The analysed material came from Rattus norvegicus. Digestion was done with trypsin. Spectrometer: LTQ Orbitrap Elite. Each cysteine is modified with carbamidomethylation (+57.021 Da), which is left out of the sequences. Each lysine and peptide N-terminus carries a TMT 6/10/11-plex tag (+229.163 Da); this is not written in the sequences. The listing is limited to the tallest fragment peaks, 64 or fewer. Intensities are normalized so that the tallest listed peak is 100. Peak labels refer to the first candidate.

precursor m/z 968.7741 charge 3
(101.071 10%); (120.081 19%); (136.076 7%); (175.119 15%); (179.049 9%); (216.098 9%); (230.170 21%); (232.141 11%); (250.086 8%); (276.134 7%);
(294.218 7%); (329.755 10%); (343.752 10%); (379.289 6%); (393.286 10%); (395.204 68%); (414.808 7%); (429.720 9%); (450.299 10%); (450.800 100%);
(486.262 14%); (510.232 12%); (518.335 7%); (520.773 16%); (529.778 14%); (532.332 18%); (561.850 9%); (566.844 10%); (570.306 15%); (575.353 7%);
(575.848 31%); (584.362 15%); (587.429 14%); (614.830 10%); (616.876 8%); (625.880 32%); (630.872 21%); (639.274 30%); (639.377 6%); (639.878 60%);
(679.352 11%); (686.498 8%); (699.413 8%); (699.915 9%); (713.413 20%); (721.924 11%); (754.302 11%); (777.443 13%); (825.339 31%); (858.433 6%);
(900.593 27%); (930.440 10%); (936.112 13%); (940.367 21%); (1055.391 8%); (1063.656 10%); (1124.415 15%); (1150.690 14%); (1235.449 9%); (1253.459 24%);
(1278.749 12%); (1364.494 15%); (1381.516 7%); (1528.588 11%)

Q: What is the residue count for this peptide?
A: Length: 20 residues.

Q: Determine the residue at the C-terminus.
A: Arginine [R].

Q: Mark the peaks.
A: 175.12: y1; 232.14: y2; 395.20: y3; 510.23: y4; 639.27: y5; 754.30: y6; 825.34: y7; 940.37: y8; 1055.39: y9; 587.43: b1; 294.22: b1++; 686.50: b2; 343.75: b2++; 393.29: b3++; 900.59: b4; 450.80: b4++; 1063.66: b5; 532.33: b5++; 1150.69: b6; 575.85: b6++; 1278.75: b7; 639.88: b7++; 713.41: b8++; 777.44: b9++; 1124.42: y10-H3PO4; 1253.46: y11-H3PO4; 1381.52: y12-H3PO4; 1528.59: y13-H3PO4; 566.84: b6-H2O++; 630.87: b7-H2O++; 936.11: parent-H3PO4+++; 216.10: int SQ; 276.13: int QF; 101.07: Q immonium; 120.08: F immonium; 136.08: Y immonium; 230.17: intact tag

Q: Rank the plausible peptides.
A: KVVDYSQFQES[Phospho]DDADEDYGR - 99%

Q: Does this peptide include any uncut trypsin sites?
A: 1 left uncut: after K1.